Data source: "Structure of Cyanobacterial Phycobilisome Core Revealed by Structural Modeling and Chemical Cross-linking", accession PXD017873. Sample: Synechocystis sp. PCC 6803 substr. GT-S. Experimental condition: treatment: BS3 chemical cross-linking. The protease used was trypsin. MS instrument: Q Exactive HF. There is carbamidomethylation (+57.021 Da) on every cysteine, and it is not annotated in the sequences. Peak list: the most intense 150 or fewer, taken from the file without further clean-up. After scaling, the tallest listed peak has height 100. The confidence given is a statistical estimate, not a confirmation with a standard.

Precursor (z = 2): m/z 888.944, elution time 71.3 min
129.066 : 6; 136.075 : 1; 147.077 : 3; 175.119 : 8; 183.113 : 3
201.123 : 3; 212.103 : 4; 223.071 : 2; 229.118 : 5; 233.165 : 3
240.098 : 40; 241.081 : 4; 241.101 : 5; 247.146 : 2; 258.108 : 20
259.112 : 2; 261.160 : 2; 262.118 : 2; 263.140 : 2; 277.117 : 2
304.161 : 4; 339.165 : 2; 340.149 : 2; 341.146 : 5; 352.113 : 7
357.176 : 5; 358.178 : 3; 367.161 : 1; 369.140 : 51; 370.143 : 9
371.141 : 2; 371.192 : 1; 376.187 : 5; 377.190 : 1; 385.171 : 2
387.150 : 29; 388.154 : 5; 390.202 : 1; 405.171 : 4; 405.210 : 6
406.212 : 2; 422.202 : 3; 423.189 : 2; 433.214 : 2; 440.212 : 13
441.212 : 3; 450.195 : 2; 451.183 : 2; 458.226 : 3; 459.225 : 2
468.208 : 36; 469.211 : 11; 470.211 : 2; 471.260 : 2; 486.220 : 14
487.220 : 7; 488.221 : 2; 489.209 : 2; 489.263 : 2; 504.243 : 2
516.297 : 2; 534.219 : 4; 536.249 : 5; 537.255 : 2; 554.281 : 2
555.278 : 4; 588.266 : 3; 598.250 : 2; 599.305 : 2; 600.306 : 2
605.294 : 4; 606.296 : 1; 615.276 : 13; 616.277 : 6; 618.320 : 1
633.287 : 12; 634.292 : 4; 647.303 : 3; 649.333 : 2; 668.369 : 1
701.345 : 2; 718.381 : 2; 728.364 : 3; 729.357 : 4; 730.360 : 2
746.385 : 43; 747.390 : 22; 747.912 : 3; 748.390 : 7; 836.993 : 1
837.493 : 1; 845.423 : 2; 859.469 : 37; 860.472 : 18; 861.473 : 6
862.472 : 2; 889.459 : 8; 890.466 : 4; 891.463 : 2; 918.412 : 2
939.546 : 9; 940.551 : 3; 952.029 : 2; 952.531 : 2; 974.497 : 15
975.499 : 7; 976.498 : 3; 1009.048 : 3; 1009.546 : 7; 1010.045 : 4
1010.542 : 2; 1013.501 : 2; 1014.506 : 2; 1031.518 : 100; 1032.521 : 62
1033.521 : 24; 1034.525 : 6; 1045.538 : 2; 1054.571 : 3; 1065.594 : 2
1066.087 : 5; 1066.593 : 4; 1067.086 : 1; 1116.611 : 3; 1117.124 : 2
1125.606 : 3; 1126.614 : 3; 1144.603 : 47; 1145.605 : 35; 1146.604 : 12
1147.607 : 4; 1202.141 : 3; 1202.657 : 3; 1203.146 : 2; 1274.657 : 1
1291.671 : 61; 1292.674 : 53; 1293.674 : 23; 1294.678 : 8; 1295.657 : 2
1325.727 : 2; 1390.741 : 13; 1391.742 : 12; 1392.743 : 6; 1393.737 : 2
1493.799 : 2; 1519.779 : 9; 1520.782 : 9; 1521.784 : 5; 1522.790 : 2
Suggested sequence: EQEVFIGDLPLMTER [confident]
Elemental formula: C78H125N19O26S
Calculated mass: 1775.8764 Da
Matched intensity: 61%
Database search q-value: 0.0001
Organism: Synechocystis sp.
Ions assigned: y11 at 1291.671, y11 isotope at 1292.674, b3-H2O at 369.140, y10 at 1144.603, b2-H2O at 240.098, y7 at 859.469, b4-H2O at 468.208, y10 isotope at 1145.605, b3 at 387.150, y11 2nd isotope at 1293.674, b2 at 258.108, y7 isotope at 860.472, y8 at 974.497, b4 at 486.220, b5-H2O at 615.276, y12 at 1390.741, y12 isotope at 1391.742, b5 at 633.287, y10 2nd isotope at 1146.604, b4-H2O isotope at 469.211, y13 isotope at 1520.782, y13 at 1519.779, b3-H2O isotope at 370.143, y1 at 175.119, y11 3rd isotope at 1294.678, b4 isotope at 487.220, y8 isotope at 975.499, y3 at 405.210, y12 2nd isotope at 1392.743, b5-H2O isotope at 616.277, y7 2nd isotope at 861.473, int. QEV at 357.176, b3 isotope at 388.154, int. EVF at 376.187, y13 2nd isotope at 1521.784, int. EV at 229.118, y4 at 536.249, b2-H2O isotope at 241.101, b2-NH3 at 241.081, a5 at 605.294, b5 isotope at 634.292, y2 at 304.161, y10 3rd isotope at 1147.607, b6-H2O at 728.364, int. FI-CO at 233.165, a4 at 458.226, y8 2nd isotope at 976.498, int. EV-CO at 201.123, int. EVF-H2O at 358.178, b4-H2O 2nd isotope at 470.211, y12 3rd isotope at 1393.737, b4 2nd isotope at 488.221, a4 isotope at 459.225, int. VF at 247.146, b9-H2O isotope at 1014.506, int. FI at 261.160, b9-H2O at 1013.501, b2 isotope at 259.112, int. QEVF at 504.243, y5 at 649.333, y13 3rd isotope at 1522.790, b8 at 918.412, int. QEV-H2O at 339.165, y4 isotope at 537.255, y7 3rd isotope at 862.472, y3 isotope at 406.212, int. EVF isotope at 377.190, a5 isotope at 606.296